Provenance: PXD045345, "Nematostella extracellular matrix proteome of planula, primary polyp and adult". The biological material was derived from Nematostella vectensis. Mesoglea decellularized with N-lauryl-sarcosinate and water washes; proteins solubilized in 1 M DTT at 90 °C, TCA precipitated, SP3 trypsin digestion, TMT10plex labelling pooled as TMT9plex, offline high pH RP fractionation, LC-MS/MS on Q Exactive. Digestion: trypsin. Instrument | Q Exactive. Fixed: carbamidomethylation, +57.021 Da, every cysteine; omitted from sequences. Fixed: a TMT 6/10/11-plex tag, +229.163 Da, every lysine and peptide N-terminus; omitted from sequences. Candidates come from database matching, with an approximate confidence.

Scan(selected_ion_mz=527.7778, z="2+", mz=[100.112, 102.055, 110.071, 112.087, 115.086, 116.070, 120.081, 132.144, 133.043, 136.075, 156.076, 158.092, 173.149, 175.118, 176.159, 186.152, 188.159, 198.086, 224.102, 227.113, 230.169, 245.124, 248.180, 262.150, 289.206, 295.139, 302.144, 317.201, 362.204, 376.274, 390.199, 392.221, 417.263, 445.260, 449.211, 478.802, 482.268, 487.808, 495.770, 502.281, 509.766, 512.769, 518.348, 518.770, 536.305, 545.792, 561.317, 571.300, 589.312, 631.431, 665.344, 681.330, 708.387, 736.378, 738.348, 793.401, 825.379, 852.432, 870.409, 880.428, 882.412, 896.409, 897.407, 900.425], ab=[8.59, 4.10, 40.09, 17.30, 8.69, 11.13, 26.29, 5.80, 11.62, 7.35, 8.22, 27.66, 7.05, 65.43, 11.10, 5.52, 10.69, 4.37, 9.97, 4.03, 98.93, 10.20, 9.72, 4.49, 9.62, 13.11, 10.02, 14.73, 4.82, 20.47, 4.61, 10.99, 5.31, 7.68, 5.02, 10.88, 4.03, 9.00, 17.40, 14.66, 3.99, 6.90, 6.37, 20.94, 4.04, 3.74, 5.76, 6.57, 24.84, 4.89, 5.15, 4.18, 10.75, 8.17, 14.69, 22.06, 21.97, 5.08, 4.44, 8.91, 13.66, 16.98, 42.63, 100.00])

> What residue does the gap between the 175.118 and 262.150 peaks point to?
For a gap of 87.032, the match is serine (S), with residue mass 87.032.

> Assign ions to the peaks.
y1+ +R (175.118), y2+ +S (262.150), y7+ (681.330), y8+ +G (738.348), b1+ +S (317.201), b3+ +GA (445.260), b4+ +G (502.281), b5+ +S (589.312), b6+ +F (736.378), b7+ +G (793.401), b8+ +S (880.428), y1-NH3+ (158.092), y2-NH3+ (245.124), y3-NH3+ (302.144), y4-NH3+ (449.211), b5-H2O+ (571.300), a1+ (289.206), a3+ (417.263), a5+ (561.317), a6+ (708.387), a8+ (852.432), p-H2O++ (518.770), immonium R-NH3 (112.087), immonium F (120.081), intact tag (230.169)

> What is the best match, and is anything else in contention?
{"SGAGSFGSR": "99%"}

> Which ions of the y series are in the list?
y1, y2, y7 and y8.

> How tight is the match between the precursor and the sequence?
From the calculated m/z, 527.7776, an error of +0.4 ppm follows.

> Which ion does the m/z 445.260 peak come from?
The peak at m/z 445.260 belongs to b3+, i.e. the first 3 residues (SGA), charge 1+.

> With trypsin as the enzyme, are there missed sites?
No missed sites.